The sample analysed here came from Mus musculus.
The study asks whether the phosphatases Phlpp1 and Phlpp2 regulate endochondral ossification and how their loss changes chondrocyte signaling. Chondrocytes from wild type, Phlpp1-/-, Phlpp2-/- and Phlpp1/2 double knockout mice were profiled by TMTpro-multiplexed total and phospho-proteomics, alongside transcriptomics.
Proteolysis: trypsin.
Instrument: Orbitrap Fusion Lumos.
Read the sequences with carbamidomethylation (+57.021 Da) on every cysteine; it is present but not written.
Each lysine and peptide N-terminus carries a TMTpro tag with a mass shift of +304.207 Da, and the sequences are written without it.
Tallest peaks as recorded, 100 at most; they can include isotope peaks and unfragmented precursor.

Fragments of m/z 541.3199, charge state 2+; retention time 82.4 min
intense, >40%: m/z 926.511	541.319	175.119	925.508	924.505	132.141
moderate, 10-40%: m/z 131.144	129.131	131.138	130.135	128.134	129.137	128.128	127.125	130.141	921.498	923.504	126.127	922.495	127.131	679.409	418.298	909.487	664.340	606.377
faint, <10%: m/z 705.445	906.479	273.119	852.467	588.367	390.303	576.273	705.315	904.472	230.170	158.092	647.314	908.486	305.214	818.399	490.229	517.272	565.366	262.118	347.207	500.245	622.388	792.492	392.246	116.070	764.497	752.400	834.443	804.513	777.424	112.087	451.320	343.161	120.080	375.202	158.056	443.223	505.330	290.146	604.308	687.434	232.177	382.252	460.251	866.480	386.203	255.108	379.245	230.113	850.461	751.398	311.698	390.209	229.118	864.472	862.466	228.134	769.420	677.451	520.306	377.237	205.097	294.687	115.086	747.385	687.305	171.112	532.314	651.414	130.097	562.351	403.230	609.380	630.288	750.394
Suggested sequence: IFGGLDR
Confidence: 99%
PTMs: only the fixed ones | Molecular formula: C43[13C]7H81N11[15N]2O13 | Explained intensity: 59% | Protein: Acidic leucine-rich nuclear phosphoprotein 32 family member B (Anp32b, Q9EST5) | Taxon: Mus musculus | Observed mass: 1080.625 Da | Residues the ladder does not order: none
Assignments: 541.319 (precursor^2), 175.119 (y1), 132.141 (tag reporter), 131.144 (tag reporter), 129.131 (tag reporter), 131.138 (tag reporter), 130.135 (tag reporter), 128.134 (tag reporter), 129.137 (tag reporter), 128.128 (tag reporter), 127.125 (tag reporter), 130.141 (tag reporter), 126.127 (tag reporter), 127.131 (tag reporter), 679.409 (b4), 418.298 (b1), 664.340 (y6), 273.119 (y2-NH3), 390.303 (a1), 158.092 (y1-NH3), 647.314 (y6-NH3), 305.214 (cleaved tag), 517.272 (y5), 565.366 (b2), 262.118 (internal FGG), 500.245 (y5-NH3), 622.388 (b3), 792.492 (b5), 764.497 (a5), 112.087 (R-NH3 immonium), 343.161 (internal GGLD), 120.080 (F immonium), 375.202 (internal FGGL), 443.223 (y4-NH3), 290.146 (y2), 460.251 (y4), 386.203 (y3-NH3), 228.134 (internal GGL), 532.314 (precursor-H2O^2), 651.414 (a4), 403.230 (y3)